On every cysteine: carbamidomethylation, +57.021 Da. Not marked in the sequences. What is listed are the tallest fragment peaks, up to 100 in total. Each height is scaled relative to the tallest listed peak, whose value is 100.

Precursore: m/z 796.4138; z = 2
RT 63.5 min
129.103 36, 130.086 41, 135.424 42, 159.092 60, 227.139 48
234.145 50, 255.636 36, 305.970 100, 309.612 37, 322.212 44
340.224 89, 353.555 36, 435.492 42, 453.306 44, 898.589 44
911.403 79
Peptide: [Delta:H(2)C(2)]-LSLLEVGCGTGANFK
Conf.: 40%
Could also be: nothing close
Interpreted peaks:
m/z 911.403: y9
m/z 227.139: b2
m/z 340.224: b3
m/z 453.306: b4
m/z 129.103: y1-H2O
m/z 130.086: y1-NH3
m/z 322.212: b3-H2O

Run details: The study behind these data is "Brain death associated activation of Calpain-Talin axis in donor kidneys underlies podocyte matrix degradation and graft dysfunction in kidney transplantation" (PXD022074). The biological material was derived from Homo sapiens. The sample: run type: fraction series; material: kidney cortex biopsy, pooled; fraction: gel slice 19. The protease used was trypsin. Run on Q Exactive HF.